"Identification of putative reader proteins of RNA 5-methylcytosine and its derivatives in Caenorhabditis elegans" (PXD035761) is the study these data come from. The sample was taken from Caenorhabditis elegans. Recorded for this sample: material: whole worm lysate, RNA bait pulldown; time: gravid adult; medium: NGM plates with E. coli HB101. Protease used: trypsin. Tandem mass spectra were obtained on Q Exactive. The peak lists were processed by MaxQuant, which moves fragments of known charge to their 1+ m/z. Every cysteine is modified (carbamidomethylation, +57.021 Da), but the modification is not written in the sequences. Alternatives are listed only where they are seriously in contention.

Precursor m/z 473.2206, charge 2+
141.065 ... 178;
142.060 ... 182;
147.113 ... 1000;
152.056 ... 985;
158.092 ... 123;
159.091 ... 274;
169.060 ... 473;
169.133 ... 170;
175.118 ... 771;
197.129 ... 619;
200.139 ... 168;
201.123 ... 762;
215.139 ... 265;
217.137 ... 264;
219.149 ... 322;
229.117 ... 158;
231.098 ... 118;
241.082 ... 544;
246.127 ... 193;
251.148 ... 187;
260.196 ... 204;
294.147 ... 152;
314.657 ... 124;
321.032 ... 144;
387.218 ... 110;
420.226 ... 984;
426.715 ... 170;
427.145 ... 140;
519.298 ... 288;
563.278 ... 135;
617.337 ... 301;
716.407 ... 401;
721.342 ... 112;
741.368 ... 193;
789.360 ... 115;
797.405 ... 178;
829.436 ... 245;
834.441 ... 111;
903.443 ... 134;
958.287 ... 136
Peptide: (-17.03)-QGEEVCIK
Probability correct: 0.99
Lower-ranked matches: none
Formula: C39H64N10O15S
Monoisotopic mass: 944.4273 Da
Mass error: -0.7 ppm
Intensity explained: 27%
Backbone bonds with an ion: 5 of 7
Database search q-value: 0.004
From protein: Eukaryotic translation initiation factor 5B (iffb-1, G5EGT7)
Species: Caenorhabditis elegans
Precursor neutral mass: 944.427 Da
Order not shown by the fragments: Q1-G2
Assignments:
141.065 ... 178 = a2;
142.060 ... 182 = ?;
147.113 ... 1000 = y1;
152.056 ... 985 = ?;
158.092 ... 123 = ?;
159.091 ... 274 = ?;
169.060 ... 473 = b2;
169.133 ... 170 = ?;
175.118 ... 771 = ?;
197.129 ... 619 = ?;
200.139 ... 168 = ?;
201.123 ... 762 = ?;
215.139 ... 265 = ?;
217.137 ... 264 = ?;
219.149 ... 322 = ?;
229.117 ... 158 = ?;
231.098 ... 118 = ?;
241.082 ... 544 = ?;
246.127 ... 193 = ?;
251.148 ... 187 = ?;
260.196 ... 204 = y2;
294.147 ... 152 = ?;
314.657 ... 124 = ?;
321.032 ... 144 = ?;
387.218 ... 110 = ?;
420.226 ... 984 = y3;
426.715 ... 170 = ?;
427.145 ... 140 = b4;
519.298 ... 288 = y4;
563.278 ... 135 = ?;
617.337 ... 301 = ?;
716.407 ... 401 = ?;
721.342 ... 112 = ?;
741.368 ... 193 = ?;
789.360 ... 115 = ?;
797.405 ... 178 = ?;
829.436 ... 245 = ?;
834.441 ... 111 = ?;
903.443 ... 134 = ?;
958.287 ... 136 = ?